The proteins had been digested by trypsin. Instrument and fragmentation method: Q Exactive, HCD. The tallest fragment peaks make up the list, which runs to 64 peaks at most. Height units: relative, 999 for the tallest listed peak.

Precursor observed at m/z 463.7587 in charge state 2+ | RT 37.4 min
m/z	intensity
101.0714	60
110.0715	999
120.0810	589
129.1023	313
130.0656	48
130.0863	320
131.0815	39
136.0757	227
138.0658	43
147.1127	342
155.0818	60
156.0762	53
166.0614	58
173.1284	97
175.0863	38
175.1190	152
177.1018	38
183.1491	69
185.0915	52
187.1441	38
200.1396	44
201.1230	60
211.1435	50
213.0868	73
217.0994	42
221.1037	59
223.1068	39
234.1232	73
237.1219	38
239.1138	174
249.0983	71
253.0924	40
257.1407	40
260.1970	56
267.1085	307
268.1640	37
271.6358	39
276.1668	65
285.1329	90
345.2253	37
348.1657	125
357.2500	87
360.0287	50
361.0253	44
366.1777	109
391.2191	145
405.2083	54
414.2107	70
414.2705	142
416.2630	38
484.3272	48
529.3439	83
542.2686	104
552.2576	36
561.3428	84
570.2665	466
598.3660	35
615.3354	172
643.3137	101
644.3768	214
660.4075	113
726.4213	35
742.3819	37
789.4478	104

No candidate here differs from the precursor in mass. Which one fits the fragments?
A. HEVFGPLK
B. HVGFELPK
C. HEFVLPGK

It is A, HEVFGPLK. b and y ions with a match: 10 for A, 4 for B and 5 for C.

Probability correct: 99%
Peak annotations:
m/z 110.0715: H immonium
m/z 120.0810: F immonium
m/z 129.1023: y1-H2O
m/z 130.0863: y1-NH3
m/z 147.1127: y1
m/z 155.0818: int GP
m/z 183.1491: int PL-CO
m/z 211.1435: int PL
m/z 239.1138: a2
m/z 249.0983: b2-H2O
m/z 260.1970: y2
m/z 267.1085: b2
m/z 268.1640: int GPL
m/z 348.1657: b3-H2O
m/z 357.2500: y3
m/z 366.1777: b3
m/z 414.2705: y4
m/z 542.2686: a5
m/z 552.2576: b5-H2O
m/z 561.3428: y5
m/z 570.2665: b5
m/z 660.4075: y6
m/z 789.4478: y7